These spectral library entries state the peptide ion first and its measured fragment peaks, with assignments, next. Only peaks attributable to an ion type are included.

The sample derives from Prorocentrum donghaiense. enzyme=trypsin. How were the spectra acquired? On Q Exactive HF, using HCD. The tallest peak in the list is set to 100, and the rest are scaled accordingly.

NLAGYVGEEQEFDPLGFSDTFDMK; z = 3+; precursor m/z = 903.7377
101.071 22 imm. Q
102.055 17 imm. E
120.081 98 imm. F
129.066 6 int. AG
129.102 45 y(1)-H2O
130.086 13 y(1)-NH3
136.076 19 imm. Y
143.118 15 int. LG-CO
147.112 29 y(1)
171.112 12 int. LG
183.149 81 int. PL-CO
187.071 15 int. GE
200.139 62 a(2)
211.108 11 b(2)-NH3
211.143 26 int. PL
213.087 10 int. DP
228.134 77 b(2)
240.097 18 int. EQ-H2O
258.108 24 int. EQ
263.103 17 int. FD
268.165 26 int. PLG
278.153 45 y(2)
292.129 14 int. AGY
299.172 27 b(3)
339.166 6 b(4)-NH3
356.191 19 b(4)
364.149 10 int. DTF
383.191 9 int. DPLG
393.179 21 y(3)
491.262 16 a(5)
519.255 23 b(5)
540.248 13 y(4)
601.296 14 b(6)-NH3
618.327 20 b(6)
641.297 27 y(5)
756.322 15 y(6)
843.350 43 y(7)
990.420 26 y(8)
1047.442 100 y(9)
1160.528 17 y(10)
1190.527 6 b(11)
1257.580 52 y(11)
Confidence in the match: almost certain, 99%

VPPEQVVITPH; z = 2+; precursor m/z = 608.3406
110.072 25 imm. H
156.076 79 y(1)
169.133 94 a(2)
197.128 43 b(2)
199.108 6 int. TP
200.140 4 int. QV-CO
227.102 9 int. PE
228.134 8 int. QV
235.118 51 y(2)-H2O
253.129 100 y(2)
354.177 19 y(3)
355.162 18 int. PEQ
452.215 6 int. PPEQ
454.229 18 int. PEQV
551.281 20 b(5)
553.296 19 int. PEQVV
566.331 7 y(5)
650.351 24 b(6)
666.379 18 int. PEQVVI
749.413 8 b(7)
1019.547 20 y(9)
Confidence in the match: almost certain, 99%